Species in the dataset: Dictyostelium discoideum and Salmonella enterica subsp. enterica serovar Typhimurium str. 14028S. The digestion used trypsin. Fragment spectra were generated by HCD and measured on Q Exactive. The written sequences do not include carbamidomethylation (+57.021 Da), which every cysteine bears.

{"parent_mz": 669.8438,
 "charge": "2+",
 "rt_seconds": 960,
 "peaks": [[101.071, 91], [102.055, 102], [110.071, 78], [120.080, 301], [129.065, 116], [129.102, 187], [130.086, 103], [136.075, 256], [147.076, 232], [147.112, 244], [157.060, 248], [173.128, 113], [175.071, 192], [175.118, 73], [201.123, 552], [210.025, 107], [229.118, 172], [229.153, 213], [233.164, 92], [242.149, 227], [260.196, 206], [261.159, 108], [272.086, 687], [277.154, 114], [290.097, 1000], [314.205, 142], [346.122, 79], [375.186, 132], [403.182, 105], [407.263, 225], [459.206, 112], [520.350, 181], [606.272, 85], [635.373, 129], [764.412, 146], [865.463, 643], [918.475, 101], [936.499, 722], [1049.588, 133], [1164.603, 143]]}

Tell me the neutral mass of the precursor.
First m/z − 1.00728, then × 2: 1337.673 Da.

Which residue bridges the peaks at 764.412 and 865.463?
Gap 101.051: threonine (T), residue mass 101.048.

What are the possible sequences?
1. SSDLATEDLFLK | almost certain, 99%

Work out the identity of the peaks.
y1 147.112, y2 260.196, y3 407.263, y4 520.350, y5 635.373, y6 764.412, y7 865.463, y8 936.499, y9 1049.588, y10 1164.603, b2 175.071, b3 290.097, b4 403.182, y1-H2O 129.102, y1-NH3 130.086, b2-H2O 157.060, b3-H2O 272.086, a2 147.076, a4 375.186, internal-DL-CO 201.123, internal-DL 229.118, internal-LF-CO 233.164, internal-LF 261.159, internal-TED 346.122, internal-TEDL 459.206, immonium E 102.055, immonium F 120.080

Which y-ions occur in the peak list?
y1, y2, y3, y4, y5, y6, y7, y8, y9 and y10.

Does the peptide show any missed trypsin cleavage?
Zero missed sites.